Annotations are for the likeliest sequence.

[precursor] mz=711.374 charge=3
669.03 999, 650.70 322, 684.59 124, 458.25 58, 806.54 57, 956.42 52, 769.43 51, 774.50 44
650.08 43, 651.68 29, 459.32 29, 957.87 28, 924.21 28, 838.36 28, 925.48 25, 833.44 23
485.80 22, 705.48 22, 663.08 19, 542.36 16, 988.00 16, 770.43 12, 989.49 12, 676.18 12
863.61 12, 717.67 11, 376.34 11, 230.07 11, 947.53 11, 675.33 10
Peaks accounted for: {"y4": 833.44, "b2 +(+229.16)-LD": 458.25, "b7(2+)": 485.80, "b10(2+) +LTD": 650.70, "p-18(3+)": 705.48}
Sequence: (+229.16)-LDLAGRDLTDYM(+15.99)M(+15.99)K(+229.16) (90%)
Calculated monoisotopic mass: 2131.1059 Da; Share of listed intensity explained: 21%; Bonds covered: 3 of 13; Neutral mass: 2131.100 Da

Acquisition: organism=Pelagomonas calceolata. Experimental condition: strain: CCMP1756; material: cells; medium: Aquil synthetic seawater; mixed conditions: iron replete, deplete and resupply at high and low light, day and night, plus pooled reference; fraction: 10. Protease: trypsin. Acquired on LTQ Orbitrap Velos with CID. The fragment scans are low resolution (about ±0.5 m/z).